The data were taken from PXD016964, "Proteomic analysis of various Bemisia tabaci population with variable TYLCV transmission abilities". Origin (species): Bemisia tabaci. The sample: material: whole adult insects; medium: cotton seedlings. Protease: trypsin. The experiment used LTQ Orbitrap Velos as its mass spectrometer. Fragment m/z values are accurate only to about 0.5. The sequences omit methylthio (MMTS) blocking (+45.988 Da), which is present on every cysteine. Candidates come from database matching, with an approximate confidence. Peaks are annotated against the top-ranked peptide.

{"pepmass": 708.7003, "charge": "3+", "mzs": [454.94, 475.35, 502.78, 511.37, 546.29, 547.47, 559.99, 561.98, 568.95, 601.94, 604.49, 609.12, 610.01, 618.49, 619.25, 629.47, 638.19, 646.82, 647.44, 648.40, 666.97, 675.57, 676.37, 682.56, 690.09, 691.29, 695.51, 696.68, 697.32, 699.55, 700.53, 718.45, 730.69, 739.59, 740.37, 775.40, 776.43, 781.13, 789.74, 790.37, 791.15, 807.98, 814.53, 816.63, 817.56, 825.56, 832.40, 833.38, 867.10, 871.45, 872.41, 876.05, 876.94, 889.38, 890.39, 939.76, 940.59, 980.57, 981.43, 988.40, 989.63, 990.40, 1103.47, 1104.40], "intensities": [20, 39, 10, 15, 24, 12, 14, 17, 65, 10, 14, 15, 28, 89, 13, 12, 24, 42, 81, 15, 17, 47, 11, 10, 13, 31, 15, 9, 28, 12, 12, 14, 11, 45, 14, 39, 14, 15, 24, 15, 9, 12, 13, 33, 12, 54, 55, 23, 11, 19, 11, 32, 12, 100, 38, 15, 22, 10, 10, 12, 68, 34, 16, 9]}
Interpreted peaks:
b9++ 454.94
y4 475.35
b10++ 511.37
y5 546.29
b11++ 568.95
b12++ 618.49
b13++ 646.82
b14++ 675.57
y14++ 682.56
y7 718.45
y15++ or b16++ 739.59
y8 775.40
y8 iso1 776.43
b18++ 825.56
y9 832.40
y9 iso1 833.38
y10-H2O or y18-H2O++ 871.45
b19++ 876.05
y10 889.38
y10 iso1 890.39
y11 988.40
b21++ 989.63
y12 1103.47
y12 iso1 1104.40
Proposed peptide: LHGGNPANFLDVGGGATATQVK
Estimated confidence: secure
PTMs: none | Molecular formula: C92H146N28O30 | Monoisotopic mass: 2123.0760 Da | Precursor error: +1.5 ppm | Explained intensity: 56% | Cleavages seen: 12 of 21 | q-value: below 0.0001 | Organism: Bemisia tabaci | Observed mass: 2123.079 Da